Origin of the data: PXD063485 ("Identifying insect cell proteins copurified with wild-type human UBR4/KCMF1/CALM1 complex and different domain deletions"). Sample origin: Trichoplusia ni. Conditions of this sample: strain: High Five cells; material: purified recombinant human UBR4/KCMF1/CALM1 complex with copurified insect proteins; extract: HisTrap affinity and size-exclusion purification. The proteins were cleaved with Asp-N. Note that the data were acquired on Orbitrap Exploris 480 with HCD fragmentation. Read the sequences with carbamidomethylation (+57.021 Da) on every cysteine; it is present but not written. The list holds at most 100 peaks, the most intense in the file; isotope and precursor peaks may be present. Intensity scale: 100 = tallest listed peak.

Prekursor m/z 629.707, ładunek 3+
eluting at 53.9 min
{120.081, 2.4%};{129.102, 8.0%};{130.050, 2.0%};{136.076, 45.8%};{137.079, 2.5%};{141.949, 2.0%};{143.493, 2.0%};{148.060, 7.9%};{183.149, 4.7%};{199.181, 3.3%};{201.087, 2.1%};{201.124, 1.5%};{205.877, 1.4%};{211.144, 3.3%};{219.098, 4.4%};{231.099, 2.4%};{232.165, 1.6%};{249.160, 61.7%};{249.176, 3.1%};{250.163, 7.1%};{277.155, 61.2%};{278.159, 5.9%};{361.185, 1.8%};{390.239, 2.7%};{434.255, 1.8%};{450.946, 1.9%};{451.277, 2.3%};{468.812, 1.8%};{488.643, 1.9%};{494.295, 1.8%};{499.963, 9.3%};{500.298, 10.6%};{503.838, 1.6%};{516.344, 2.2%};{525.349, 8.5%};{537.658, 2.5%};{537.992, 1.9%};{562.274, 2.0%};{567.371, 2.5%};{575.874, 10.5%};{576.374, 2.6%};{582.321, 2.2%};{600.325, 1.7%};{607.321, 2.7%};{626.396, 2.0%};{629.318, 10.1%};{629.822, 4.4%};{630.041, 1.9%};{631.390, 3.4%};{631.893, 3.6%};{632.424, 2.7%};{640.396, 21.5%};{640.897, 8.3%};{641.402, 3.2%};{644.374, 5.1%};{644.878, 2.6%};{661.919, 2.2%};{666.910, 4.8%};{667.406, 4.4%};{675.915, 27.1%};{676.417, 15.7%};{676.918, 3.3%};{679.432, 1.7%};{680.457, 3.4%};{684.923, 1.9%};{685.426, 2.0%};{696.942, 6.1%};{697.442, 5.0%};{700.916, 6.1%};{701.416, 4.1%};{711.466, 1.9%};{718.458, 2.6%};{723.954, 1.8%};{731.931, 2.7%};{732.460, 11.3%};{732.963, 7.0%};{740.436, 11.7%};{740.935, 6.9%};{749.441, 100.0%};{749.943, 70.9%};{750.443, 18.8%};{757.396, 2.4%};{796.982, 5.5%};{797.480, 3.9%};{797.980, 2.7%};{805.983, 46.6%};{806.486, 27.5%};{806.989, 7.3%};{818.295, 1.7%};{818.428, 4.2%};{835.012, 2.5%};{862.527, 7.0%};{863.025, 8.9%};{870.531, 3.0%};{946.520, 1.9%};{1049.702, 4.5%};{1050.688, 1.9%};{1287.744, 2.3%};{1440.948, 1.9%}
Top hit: YLLPLGRKKGAKLTEAE - near certain
Monoisotopic mass: 1886.0989 Da
Bond coverage: 10 of 16
Precursor neutral mass: 1886.099 Da
Stretches of unproven order: G6-K8, G10-K12, L13-E15
Peaks accounted for: 749.44 (y14(2+)) | 749.94 (y14(2+)+i) | 249.16 (a2) | 277.16 (b2) | 805.98 (y15(2+)) | 136.08 (immonium Y) | 806.49 (y15(2+)+i) | 750.44 (y14(2+)+2i) | 740.44 (y14-H2O(2+)) | 500.30 (y14(3+)+i) | 499.96 (y14(3+)) | 863.03 (y16(2+)+i) | 148.06 (y1) | 806.99 (y15(2+)+2i) | 250.16 (a2+i) | 862.53 (y16(2+)) | 740.94 (y14-H2O(2+)+i) | 700.92 (y13(2+)) | 278.16 (b2+i) | 796.98 (y15-H2O(2+)) | 644.37 (y12(2+)) | 183.15 (internal LP-CO) | 219.10 (y2) | 818.43 (y8) | 701.42 (y13(2+)+i) | 797.48 (y15-H2O(2+)+i) | 680.46 (internal PLGRKK) | 211.14 (internal LP) | 870.53 (b16(2+)) | 797.98 (y15-H2O(2+)+2i) | 390.24 (b3) | 644.88 (y12(2+)+i) | 137.08 (immonium Y+i) | 835.01 (b15(2+)) | 537.66 (y15(3+)) | 231.10 (internal TE) | 1287.74 (y12) | 201.09 (y2-H2O) | 130.05 (y1-H2O) | 562.27 (y5) | 537.99 (y15(3+)+i) | 946.52 (y9)